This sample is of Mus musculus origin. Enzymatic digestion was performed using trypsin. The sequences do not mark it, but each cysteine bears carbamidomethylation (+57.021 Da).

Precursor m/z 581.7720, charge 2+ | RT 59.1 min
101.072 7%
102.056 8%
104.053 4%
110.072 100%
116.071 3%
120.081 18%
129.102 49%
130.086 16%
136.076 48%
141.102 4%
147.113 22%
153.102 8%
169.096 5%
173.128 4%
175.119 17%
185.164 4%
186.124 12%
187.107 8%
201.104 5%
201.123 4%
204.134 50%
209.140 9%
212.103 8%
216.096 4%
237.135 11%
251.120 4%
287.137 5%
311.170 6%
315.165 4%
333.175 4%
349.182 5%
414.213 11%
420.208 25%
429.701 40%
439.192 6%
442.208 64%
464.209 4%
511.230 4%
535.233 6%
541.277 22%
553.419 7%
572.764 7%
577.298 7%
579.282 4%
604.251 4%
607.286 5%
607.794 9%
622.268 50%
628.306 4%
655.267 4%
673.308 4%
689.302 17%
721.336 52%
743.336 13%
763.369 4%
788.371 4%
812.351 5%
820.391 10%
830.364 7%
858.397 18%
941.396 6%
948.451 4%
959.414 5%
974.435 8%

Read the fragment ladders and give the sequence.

With m/z 581.7720 and charge 2+, the precursor has a neutral mass of 1161.529 Da.

y series from the C-terminal end, starting value H2O + H+ (19.018):
y1 147.113: +128.095 = K
y2 204.134: +57.021 = G
y3 333.175: +129.041 = E
y4 420.208: +87.033 = S
y5 535.233: +115.025 = D
y6 622.268: +87.035 = S
y7 721.336: +99.068 = V
y8 858.397: +137.061 = H
Mass difference, last y ion to MH+: 304.14 = an unassigned stretch

b ions, from the N-terminus, starting at a proton (1.007):
b? 442.208: +441.201 = an unassigned stretch
b? 541.277: +99.069 = V
b? 628.306: +87.029 = S
b? 743.336: +115.030 = D
b? 830.364: +87.028 = S
b? 959.414: +129.050 = E
Remaining mass between the last b ion and MH+ - H2O: 185.11 = a gap that may be G + K (this step gives no order)

Partial sequence: [304.14 Da]HVSDSEGK.

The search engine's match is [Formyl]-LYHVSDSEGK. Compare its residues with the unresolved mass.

304.14: [Formyl]-LY, 304.142 by calculation
Total: 1161.530 Da calculated, 1161.529 Da from the precursor.

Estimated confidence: 0.90
Assigned peaks:
110.072,immonium H
442.208,b3
721.336,y7
204.134,y2
622.268,y6
129.102,y1-18
136.076,immonium Y
429.701,y8^2
420.208,y4
147.113,y1
541.277,b4
858.397,y8
130.086,y1-17
743.336,b6
186.124,y2-18
237.135,internal HV
414.213,a3
209.140,internal HV-28
187.107,y2-17
102.056,immonium E
572.764,prec-18^2
830.364,b7
941.396,b8-18
535.233,y5
439.192,internal HVSD
287.137,b2-18
959.414,b8
812.351,b7-18
333.175,y3
628.306,b5
315.165,y3-18
604.251,y6-18
511.230,y9^2